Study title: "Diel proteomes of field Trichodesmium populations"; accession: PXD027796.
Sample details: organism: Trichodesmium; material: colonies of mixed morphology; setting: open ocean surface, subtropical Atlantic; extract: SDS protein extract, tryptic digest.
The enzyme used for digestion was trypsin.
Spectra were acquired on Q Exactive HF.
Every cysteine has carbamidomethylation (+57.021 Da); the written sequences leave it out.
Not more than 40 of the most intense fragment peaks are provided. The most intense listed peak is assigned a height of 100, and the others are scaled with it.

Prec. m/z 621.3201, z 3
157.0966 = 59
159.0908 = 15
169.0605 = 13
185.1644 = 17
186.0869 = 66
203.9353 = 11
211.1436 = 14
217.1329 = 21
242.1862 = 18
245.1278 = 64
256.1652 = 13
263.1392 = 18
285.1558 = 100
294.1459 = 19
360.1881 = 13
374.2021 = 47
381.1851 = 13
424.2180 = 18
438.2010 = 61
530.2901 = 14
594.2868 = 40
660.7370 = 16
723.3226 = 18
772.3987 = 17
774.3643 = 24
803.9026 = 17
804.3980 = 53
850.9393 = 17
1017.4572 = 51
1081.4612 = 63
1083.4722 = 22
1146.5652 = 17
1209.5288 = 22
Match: VGVGQVIKGWDEGVGSM[Oxidation]K, 90%
Modifications: oxidation on M17
Calculated mass: 1860.9404 Da
Share of listed intensity explained: 58%
Bond coverage: 8 of 17
Neutral mass: 1860.938 Da
Assigned peaks: 157.0966 = b2; 159.0908 = Imm-W; 256.1652 = b3; 285.1558 = int VGQ; 294.1459 = y2; 374.2021 = y4-CH4SO; 381.1851 = y3; 424.2180 = b5-NH3; 438.2010 = y4; 530.2901 = y6-CH4SO; 594.2868 = y6; 723.3226 = y7; 774.3643 = y8-CH4SO; 803.9026 = y15^2; 1017.4572 = y10-CH4SO; 1081.4612 = y10